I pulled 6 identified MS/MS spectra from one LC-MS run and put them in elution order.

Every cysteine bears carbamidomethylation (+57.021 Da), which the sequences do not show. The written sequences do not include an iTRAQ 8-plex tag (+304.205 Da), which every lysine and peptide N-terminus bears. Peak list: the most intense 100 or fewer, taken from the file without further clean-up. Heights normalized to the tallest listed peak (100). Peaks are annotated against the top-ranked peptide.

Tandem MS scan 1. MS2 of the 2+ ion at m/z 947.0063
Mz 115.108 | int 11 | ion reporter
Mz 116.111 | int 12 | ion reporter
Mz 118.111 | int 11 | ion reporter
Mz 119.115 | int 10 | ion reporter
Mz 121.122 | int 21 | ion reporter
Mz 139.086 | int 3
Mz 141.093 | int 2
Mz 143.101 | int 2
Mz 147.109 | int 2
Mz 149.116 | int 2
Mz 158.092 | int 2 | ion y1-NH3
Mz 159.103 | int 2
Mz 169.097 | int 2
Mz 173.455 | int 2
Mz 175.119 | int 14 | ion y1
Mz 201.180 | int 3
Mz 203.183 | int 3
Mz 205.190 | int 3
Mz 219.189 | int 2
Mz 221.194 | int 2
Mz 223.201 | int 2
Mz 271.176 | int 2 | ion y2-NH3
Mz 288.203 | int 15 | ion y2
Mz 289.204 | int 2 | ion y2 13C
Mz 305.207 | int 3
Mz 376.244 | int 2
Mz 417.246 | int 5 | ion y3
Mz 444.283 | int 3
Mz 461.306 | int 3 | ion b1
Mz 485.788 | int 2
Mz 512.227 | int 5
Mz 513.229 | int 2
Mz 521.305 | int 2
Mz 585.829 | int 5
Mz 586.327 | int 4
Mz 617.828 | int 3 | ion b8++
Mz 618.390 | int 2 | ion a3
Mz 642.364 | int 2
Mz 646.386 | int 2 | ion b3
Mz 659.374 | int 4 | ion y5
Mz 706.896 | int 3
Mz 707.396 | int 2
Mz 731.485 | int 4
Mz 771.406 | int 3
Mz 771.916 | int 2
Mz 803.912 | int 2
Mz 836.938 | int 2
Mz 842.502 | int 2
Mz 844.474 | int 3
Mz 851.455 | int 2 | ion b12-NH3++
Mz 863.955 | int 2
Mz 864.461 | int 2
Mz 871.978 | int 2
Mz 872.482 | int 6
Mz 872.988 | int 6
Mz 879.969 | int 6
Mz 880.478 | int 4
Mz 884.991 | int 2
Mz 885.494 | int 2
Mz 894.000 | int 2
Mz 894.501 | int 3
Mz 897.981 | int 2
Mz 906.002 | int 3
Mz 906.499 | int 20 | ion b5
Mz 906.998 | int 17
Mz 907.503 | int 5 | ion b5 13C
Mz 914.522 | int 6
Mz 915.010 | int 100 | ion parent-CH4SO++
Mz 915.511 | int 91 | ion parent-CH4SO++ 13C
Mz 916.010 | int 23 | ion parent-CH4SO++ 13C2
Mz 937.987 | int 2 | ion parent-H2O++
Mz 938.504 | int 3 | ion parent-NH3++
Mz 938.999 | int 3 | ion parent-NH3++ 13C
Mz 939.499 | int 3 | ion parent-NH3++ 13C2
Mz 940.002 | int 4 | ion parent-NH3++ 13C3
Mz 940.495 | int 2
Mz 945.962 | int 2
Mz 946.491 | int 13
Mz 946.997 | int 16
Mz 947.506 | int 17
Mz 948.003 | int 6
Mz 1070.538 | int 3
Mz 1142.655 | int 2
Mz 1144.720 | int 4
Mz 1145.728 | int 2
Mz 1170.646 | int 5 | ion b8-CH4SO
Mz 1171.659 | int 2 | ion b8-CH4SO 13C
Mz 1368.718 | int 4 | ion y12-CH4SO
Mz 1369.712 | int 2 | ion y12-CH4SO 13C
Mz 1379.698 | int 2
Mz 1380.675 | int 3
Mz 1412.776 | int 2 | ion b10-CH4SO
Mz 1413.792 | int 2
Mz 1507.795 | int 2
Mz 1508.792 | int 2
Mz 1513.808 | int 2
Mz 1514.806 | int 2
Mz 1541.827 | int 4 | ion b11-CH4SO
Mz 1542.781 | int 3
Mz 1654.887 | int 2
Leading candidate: RANLM[+15.9949]QAEIEELR (confidence 99%)
Order not fixed by the main ion series: A2-N3, L4-M5, Q6-E8, I9-E10

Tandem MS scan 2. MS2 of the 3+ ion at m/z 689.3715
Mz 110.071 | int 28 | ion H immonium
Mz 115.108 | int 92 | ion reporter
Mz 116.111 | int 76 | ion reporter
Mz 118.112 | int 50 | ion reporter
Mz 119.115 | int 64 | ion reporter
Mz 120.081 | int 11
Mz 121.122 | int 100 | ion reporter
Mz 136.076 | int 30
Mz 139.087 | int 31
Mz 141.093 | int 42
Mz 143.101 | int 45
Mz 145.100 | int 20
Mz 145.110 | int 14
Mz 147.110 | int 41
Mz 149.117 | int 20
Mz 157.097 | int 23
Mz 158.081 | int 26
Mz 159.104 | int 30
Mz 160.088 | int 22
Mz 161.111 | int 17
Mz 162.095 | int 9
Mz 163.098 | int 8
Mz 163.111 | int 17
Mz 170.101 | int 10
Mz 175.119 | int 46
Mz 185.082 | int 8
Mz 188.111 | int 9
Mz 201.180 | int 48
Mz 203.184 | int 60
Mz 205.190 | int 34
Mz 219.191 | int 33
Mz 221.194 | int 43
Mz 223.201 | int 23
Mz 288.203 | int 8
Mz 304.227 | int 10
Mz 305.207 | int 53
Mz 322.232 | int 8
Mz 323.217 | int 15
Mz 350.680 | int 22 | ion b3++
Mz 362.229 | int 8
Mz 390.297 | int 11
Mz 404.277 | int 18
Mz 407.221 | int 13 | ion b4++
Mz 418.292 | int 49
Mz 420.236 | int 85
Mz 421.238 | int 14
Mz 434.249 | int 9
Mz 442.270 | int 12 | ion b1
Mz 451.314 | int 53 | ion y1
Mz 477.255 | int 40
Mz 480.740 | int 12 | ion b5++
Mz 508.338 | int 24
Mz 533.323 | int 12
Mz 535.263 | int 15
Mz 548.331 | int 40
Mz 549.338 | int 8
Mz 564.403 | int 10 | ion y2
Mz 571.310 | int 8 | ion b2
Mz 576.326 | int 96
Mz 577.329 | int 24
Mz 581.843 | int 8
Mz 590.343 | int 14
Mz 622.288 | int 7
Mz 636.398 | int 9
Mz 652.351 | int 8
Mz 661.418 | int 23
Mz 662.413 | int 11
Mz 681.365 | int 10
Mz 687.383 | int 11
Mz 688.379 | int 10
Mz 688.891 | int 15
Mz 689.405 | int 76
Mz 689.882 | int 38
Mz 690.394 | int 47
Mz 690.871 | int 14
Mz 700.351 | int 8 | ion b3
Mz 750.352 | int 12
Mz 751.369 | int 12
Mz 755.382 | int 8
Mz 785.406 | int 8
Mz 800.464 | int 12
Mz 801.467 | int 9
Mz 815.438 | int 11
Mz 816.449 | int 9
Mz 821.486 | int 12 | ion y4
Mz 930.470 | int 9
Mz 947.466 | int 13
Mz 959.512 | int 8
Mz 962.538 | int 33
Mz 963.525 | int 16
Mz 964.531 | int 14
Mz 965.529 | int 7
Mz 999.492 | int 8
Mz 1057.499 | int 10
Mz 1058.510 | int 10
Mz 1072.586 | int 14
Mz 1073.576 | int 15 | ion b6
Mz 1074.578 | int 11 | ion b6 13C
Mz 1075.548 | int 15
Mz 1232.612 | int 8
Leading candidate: HEELM[+15.9949]LGDPCLK (confidence 90%)
Order not fixed by the main ion series: G7-D8, P9-C10

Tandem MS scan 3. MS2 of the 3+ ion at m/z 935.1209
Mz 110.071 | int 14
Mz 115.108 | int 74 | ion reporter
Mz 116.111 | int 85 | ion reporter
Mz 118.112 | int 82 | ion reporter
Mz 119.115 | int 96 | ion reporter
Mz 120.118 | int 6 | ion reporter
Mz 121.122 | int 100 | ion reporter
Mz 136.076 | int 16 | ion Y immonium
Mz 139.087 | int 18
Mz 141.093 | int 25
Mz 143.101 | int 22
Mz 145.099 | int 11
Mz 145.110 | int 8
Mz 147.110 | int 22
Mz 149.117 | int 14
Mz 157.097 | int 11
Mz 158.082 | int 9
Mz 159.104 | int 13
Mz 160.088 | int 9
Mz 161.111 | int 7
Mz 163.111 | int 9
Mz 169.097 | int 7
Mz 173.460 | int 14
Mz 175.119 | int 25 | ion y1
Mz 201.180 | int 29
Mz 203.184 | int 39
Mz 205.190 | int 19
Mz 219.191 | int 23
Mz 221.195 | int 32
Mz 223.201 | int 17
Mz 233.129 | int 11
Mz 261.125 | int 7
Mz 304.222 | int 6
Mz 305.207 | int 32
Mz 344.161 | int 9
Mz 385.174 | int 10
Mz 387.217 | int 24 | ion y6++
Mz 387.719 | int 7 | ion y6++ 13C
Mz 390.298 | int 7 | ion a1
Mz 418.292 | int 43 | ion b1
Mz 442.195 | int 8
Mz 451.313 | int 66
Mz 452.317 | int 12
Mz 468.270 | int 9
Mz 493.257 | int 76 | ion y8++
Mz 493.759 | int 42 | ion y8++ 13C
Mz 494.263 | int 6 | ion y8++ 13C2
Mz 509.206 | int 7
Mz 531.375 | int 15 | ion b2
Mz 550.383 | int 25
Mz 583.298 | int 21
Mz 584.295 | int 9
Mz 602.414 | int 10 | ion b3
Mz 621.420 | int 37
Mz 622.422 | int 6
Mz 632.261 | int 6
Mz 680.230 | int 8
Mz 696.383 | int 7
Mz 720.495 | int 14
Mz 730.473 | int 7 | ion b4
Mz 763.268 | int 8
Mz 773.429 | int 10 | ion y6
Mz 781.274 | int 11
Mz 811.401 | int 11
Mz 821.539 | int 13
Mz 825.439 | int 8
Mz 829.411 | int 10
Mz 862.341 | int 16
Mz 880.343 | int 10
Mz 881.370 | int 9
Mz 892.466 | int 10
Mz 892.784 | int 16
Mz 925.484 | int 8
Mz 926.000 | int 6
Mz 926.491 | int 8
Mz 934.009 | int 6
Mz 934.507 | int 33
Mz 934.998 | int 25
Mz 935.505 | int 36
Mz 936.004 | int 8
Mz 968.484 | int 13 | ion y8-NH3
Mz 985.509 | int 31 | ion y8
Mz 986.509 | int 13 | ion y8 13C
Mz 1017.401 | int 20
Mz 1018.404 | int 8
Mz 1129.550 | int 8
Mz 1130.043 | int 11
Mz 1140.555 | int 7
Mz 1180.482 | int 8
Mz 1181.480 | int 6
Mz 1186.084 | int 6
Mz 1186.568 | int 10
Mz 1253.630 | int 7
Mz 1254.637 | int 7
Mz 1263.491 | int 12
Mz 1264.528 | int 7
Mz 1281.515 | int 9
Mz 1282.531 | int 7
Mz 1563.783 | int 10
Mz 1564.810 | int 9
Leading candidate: ILAQM[+15.9949]TGTEYM[+15.9949]QDPDEEALRR (confidence 90%)
Order not fixed by the main ion series: M5-D13, P14-D15, E16-R20

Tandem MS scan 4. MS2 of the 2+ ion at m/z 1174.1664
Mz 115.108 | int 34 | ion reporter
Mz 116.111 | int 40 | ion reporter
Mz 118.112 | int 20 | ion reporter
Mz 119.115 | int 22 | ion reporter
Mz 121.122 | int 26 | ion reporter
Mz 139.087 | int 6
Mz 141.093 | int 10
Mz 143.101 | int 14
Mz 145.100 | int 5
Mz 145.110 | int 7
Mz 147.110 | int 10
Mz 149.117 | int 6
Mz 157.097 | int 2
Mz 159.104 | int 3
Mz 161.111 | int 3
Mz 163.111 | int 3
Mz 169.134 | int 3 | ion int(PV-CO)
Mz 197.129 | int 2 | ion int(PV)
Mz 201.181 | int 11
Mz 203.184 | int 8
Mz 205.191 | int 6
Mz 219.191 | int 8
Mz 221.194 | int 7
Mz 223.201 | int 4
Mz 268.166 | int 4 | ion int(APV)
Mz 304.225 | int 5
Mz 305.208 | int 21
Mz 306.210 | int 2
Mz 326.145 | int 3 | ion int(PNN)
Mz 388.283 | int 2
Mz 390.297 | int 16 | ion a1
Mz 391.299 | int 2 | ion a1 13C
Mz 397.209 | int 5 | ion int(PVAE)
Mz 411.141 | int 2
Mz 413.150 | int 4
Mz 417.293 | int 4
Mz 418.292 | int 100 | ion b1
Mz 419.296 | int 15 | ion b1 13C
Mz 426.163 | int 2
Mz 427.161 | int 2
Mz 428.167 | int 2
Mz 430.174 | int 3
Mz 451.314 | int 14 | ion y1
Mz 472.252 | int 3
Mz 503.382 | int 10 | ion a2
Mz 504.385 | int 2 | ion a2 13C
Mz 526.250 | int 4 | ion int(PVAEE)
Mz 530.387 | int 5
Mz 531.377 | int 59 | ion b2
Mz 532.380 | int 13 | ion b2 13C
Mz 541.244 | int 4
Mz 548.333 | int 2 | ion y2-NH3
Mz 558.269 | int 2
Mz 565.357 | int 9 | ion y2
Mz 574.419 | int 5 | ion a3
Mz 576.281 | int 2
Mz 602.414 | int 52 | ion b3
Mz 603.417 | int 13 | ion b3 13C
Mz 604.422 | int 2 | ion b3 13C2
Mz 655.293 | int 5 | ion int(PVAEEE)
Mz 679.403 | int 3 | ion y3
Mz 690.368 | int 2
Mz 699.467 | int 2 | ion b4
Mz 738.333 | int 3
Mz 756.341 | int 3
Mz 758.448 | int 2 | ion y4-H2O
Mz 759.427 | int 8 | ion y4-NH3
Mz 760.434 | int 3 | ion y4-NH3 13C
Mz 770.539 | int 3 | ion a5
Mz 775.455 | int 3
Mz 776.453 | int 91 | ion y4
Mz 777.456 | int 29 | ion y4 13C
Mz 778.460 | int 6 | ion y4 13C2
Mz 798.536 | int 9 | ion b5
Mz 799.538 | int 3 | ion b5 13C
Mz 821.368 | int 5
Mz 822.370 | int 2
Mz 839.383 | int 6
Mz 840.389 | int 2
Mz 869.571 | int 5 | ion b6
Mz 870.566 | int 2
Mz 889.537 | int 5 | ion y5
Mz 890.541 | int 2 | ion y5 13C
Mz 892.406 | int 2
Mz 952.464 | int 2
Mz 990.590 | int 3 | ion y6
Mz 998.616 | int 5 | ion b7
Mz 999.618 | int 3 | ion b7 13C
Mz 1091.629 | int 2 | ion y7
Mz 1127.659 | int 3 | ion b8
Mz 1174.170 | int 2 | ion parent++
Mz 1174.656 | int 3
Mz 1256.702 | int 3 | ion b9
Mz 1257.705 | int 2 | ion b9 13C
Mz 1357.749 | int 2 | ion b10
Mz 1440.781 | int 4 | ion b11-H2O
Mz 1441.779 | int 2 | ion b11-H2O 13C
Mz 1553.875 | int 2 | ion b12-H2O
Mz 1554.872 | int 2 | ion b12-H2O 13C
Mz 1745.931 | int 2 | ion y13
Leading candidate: LIAPVAEEETTIPNNK (confidence 99%)
Order not fixed by the main ion series: none

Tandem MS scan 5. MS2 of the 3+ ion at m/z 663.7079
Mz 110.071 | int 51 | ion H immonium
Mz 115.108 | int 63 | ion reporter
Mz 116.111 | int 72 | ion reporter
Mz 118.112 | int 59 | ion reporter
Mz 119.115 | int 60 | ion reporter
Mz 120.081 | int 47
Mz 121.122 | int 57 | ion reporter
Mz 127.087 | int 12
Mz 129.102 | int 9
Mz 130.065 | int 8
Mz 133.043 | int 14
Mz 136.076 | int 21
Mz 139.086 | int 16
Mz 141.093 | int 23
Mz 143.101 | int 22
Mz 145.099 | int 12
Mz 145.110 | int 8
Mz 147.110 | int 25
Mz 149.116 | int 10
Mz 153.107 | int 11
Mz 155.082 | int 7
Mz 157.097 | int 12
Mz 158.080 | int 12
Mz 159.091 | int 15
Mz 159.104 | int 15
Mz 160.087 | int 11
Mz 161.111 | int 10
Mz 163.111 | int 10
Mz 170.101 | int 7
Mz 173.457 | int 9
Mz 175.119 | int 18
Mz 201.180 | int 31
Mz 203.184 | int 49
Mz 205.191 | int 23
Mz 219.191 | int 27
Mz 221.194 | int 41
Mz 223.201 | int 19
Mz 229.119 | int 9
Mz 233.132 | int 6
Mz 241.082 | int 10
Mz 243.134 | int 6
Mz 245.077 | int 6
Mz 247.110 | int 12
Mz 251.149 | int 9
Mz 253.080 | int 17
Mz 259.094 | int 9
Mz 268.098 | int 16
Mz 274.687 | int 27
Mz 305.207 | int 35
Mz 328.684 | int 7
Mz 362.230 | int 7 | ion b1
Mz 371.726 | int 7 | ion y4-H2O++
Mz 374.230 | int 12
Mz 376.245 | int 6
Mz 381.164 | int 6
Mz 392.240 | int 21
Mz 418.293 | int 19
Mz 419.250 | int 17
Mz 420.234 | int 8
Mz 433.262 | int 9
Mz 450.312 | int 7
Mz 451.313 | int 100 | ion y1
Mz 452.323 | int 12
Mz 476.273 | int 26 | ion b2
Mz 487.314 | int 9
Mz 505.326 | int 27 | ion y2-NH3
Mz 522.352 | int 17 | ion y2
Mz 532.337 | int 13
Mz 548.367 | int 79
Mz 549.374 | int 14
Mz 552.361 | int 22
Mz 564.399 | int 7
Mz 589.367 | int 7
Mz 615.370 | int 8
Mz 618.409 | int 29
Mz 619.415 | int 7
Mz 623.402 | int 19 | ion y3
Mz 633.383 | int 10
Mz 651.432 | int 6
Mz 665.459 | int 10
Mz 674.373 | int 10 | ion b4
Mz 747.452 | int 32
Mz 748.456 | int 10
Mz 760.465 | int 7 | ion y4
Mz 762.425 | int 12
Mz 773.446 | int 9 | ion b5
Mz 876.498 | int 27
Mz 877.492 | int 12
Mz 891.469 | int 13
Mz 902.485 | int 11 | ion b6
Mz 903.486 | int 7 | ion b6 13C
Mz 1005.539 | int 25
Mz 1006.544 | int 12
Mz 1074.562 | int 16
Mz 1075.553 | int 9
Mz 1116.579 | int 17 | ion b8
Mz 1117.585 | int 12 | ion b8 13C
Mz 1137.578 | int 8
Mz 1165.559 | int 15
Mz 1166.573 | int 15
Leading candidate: GNPTVEVDLHTAK (confidence 99%)
Order not fixed by the main ion series: P3-T4, V7-D8

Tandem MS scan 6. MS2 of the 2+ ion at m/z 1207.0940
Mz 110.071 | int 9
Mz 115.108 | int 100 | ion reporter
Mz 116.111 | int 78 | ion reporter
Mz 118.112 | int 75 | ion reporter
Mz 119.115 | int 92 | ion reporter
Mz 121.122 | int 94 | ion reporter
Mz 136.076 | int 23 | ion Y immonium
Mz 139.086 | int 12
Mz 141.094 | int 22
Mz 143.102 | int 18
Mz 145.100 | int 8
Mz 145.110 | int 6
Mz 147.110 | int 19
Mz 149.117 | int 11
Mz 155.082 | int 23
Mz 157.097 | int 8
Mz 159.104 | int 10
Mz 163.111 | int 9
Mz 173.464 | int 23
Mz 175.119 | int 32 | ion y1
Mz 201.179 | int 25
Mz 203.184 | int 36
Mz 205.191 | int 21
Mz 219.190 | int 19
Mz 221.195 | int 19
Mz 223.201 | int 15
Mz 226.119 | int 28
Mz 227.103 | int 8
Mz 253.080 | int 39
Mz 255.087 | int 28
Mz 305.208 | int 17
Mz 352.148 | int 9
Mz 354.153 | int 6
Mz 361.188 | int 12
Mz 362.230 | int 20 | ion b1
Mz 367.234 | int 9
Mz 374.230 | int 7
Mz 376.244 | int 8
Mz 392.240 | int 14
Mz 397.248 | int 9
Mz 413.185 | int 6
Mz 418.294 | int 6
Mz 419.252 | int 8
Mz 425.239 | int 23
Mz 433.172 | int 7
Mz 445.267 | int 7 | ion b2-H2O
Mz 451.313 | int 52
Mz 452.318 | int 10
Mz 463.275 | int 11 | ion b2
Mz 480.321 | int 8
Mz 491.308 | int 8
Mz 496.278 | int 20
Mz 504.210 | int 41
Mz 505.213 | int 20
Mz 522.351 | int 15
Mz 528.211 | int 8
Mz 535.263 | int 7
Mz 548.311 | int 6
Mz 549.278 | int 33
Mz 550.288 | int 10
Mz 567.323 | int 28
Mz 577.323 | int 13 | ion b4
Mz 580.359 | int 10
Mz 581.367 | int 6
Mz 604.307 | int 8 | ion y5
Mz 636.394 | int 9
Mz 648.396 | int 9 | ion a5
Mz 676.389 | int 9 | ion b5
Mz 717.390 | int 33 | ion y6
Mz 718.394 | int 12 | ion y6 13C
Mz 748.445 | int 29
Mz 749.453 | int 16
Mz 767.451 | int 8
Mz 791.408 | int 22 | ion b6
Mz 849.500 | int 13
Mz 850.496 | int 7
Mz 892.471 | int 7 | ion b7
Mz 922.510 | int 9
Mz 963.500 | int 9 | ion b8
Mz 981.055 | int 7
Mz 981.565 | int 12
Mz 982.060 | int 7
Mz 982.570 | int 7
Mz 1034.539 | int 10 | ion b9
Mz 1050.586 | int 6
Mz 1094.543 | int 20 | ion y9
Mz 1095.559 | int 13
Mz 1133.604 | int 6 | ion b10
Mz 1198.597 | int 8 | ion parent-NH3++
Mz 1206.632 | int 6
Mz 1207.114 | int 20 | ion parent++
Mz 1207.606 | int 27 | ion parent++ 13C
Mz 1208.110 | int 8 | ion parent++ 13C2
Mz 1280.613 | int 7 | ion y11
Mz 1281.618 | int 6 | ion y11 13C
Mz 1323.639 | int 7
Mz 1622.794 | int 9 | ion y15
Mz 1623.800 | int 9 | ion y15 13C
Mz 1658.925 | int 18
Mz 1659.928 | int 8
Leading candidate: GTGGVDTAAVADVYDISNIDR (confidence 90%)
Order not fixed by the main ion series: A11-D12, V13-D15, S17-D20

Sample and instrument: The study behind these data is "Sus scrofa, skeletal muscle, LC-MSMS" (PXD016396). Sample source (organism): Sus scrofa domesticus. Recorded for this sample: run type: fraction series; strain: Duroc x Landrace x Large White crossbred; material: longissimus dorsi skeletal muscle; multiplexed diets: control (1.31% lysine), lysine deficiency (0.83% lysine), lysine rescue, pooled reference; fraction: 10. The proteins underwent trypsin digestion. Instrument = Orbitrap Fusion; fragmentation = HCD.